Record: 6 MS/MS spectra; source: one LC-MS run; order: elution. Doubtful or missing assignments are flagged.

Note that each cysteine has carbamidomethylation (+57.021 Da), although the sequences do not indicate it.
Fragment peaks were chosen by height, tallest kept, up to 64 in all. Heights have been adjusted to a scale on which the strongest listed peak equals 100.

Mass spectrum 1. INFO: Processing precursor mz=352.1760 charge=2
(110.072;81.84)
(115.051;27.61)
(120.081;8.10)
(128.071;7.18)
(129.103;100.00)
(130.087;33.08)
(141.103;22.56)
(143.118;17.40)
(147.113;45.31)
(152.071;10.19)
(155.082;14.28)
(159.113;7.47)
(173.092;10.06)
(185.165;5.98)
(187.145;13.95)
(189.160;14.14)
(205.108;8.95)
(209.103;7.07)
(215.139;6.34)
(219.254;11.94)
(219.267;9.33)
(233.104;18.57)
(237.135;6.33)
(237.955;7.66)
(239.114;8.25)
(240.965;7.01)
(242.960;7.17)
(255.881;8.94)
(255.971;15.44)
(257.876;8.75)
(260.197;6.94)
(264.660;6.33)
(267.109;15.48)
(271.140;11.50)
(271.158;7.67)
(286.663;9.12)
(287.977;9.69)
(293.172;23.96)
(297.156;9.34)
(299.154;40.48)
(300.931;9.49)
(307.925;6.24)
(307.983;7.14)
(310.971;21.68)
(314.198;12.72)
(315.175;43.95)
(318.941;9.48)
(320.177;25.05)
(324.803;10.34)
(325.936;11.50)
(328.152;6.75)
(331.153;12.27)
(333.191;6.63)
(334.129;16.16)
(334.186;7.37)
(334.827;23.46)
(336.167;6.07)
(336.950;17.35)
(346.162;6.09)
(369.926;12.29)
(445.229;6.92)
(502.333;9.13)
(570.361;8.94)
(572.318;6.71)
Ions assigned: none
Best candidate: no reliable match

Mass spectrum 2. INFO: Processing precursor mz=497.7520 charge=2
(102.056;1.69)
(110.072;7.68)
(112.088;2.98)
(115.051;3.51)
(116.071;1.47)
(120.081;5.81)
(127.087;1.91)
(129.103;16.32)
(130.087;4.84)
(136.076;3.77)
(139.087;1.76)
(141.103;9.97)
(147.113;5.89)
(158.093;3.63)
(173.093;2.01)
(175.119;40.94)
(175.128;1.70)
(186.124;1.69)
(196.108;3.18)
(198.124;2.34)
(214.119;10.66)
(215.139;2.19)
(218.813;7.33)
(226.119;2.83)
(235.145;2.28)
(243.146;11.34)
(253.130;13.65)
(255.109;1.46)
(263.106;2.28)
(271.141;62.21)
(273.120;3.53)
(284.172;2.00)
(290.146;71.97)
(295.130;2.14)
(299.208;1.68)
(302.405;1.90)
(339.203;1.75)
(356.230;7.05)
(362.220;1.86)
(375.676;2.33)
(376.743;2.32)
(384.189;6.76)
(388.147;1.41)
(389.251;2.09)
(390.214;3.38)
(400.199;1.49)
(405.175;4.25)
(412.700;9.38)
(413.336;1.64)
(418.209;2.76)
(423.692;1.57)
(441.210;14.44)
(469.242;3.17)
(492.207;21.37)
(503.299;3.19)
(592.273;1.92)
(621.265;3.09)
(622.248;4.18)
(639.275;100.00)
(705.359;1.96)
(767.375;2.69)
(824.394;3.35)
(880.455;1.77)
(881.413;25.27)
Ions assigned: 112.088: immonium R-NH3, 120.081: immonium F, 158.093: y(1)-NH3, 175.119: y(1), 273.120: y(2)-NH3, 290.146: y(2), 339.203: b(2)-NH3, 356.230: b(2), 362.220: internal-K[+114.0429]F-CO, 388.147: y(3)-NH3, 390.214: internal-K[+114.0429]F, 405.175: y(3), 441.210: y(6) 2+, 492.207: y(4), 503.299: b(3), 592.273: internal-K[+114.0429]FSD, 621.265: y(5)-H2O, 622.248: y(5)-NH3, 639.275: y(5), 705.359: b(5), 881.413: y(6)
Best candidate: IK[+114.0429]FSDDR
Conf.: 95%
Next best: none in contention
Bonds covered: 6 of 6 | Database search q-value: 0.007 | Protein match: Putative RNA-binding protein Luc7-like 2 (LUC7L2, Q9Y383) | Location: 28-34 | Order taken from the database: none

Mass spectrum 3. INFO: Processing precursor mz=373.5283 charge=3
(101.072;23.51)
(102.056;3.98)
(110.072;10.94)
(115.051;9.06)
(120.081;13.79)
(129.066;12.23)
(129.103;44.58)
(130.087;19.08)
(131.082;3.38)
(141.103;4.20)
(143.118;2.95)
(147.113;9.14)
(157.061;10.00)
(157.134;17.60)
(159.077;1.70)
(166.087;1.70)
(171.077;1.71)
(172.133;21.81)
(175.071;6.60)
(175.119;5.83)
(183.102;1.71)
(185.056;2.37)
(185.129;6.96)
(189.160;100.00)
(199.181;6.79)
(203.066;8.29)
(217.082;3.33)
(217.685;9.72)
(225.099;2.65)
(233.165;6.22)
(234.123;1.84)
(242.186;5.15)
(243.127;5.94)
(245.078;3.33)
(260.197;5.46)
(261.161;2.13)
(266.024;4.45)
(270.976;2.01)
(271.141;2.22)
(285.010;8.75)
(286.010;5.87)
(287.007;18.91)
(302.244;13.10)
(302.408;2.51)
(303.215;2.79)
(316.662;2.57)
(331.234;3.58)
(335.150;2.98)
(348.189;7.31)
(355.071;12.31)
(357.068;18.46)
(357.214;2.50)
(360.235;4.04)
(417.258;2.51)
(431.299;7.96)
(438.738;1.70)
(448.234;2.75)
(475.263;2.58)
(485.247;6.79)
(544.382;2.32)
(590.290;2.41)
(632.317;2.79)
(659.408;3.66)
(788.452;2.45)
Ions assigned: none
Best candidate: no peptide assigned

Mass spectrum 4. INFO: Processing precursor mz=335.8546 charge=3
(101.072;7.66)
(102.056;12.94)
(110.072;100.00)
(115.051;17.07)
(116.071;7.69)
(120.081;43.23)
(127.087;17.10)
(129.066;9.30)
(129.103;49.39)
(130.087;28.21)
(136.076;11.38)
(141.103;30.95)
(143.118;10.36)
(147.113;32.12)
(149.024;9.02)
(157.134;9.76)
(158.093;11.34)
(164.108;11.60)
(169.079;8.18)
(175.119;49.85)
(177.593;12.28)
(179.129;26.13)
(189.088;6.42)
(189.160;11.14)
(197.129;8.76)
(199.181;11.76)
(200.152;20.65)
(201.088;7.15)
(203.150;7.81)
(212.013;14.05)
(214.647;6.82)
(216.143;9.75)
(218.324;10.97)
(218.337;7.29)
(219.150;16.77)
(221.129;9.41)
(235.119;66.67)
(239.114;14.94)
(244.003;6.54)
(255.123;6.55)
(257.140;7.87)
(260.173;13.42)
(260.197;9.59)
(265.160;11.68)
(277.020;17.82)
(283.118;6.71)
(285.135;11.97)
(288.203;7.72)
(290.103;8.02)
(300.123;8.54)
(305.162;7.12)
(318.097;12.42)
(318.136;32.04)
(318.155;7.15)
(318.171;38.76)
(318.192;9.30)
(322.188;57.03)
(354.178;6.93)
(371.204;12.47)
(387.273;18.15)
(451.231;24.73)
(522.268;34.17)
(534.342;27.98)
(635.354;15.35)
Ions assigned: 101.072: immonium Q, 102.056: immonium E, 120.081: immonium F, 158.093: y(1)-NH3, 175.119: y(1), 177.593: b(2)-NH3 2+, 305.162: y(2)-NH3, 322.188: y(2), 354.178: b(2)-NH3, 371.204: b(2), 451.231: y(3), 522.268: y(4), 635.354: y(5)
Best candidate: K[+114.0429]QLAEFR
Conf.: 95%
Next best: none in contention
Bonds covered: 5 of 6 | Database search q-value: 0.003 | Protein match: Cilia- and flagella-associated protein 263 (CFAP263, Q9H0I3) | Location: 311-317 | Order taken from the database: K1-Q2

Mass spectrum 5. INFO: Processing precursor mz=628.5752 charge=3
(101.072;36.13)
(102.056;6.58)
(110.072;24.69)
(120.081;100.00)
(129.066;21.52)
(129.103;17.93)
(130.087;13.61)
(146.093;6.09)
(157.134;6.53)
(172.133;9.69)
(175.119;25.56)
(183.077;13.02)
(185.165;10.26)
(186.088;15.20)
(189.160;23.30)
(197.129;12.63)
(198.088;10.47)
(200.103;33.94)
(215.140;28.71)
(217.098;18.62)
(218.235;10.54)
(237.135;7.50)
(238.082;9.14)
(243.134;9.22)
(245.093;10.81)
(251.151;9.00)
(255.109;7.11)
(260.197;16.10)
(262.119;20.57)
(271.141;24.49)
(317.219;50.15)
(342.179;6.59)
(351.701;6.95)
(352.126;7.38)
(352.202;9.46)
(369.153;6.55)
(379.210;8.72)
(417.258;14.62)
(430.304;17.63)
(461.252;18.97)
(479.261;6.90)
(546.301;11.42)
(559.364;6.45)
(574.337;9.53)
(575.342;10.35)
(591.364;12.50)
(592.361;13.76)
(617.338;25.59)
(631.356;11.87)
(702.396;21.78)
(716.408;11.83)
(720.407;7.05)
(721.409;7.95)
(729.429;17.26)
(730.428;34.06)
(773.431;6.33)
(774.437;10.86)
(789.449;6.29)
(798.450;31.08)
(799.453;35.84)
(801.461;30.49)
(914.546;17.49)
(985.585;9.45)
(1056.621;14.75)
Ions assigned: none
Best candidate: none found
Several fragments fit a peptide of similar m/z: AQAALAVNISAAR, charge 2, m/z 628.36; its peaks: 175.119: y(1), 200.103: b(2), 271.141: b(3), 342.179: b(4), 631.356: y(6), 801.461: y(8), 914.546: y(9), 985.585: y(10), 1056.621: y(11)

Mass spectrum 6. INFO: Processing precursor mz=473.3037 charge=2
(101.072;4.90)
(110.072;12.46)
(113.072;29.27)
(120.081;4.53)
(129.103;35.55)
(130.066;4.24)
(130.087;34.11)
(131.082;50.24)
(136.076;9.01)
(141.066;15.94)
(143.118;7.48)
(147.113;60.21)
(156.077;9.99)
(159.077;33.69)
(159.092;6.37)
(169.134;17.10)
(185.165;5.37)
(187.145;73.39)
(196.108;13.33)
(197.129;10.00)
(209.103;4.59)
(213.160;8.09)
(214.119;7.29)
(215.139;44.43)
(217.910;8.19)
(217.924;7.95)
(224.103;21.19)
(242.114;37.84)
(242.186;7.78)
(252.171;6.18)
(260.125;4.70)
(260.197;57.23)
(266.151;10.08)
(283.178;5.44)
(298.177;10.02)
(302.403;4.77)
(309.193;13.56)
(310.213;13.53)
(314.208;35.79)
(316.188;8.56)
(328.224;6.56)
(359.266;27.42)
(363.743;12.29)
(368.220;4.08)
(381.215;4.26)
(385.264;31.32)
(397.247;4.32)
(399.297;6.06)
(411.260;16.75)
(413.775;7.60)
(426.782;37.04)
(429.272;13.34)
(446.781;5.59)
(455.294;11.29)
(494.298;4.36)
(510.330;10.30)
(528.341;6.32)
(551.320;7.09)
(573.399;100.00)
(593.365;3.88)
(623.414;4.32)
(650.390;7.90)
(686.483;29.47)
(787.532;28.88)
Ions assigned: 129.103: y(1)-H2O, 130.087: y(1)-NH3, 131.082: a(2), 141.066: b(2)-H2O, 147.113: y(1), 159.077: b(2), 185.165: internal-LV-CO, 187.145: internal-TI-CO, 197.129: internal-TI-H2O, 213.160: internal-LV, 215.139: internal-TI, 242.114: b(3)-H2O, 242.186: y(2)-H2O, 260.125: b(3), 260.197: y(2), 298.177: internal-TTI-H2O, 310.213: internal-ITL-H2O, 314.208: internal-TLV, 316.188: internal-TTI, 328.224: internal-ITL, 359.266: y(3), 385.264: y(7)-H2O 2+, 429.272: internal-TITL, 573.399: y(5), 686.483: y(6), 787.532: y(7)
Best candidate: GTTITLVLK
Conf.: 90%
Next best: none in contention
Bonds covered: 6 of 8 | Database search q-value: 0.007 | Protein match: Endoplasmin (HSP90B1, P14625) | Location: 244-252 | Order taken from the database: G1-T2, T5-L6

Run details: The specimen is from Homo sapiens. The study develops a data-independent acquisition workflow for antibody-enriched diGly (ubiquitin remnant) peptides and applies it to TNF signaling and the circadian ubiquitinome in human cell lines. Conditions of this sample: strain: U2OS; material: cells; treatment: MG132 (proteasome inhibitor); dose: 10 µM; time: 4 h; medium: DMEM with 10% fetal bovine serum; extract: diGly (K-ε-GG) antibody enrichment; fraction: pool P1. enzyme=trypsin. Instrument: Q Exactive, HCD.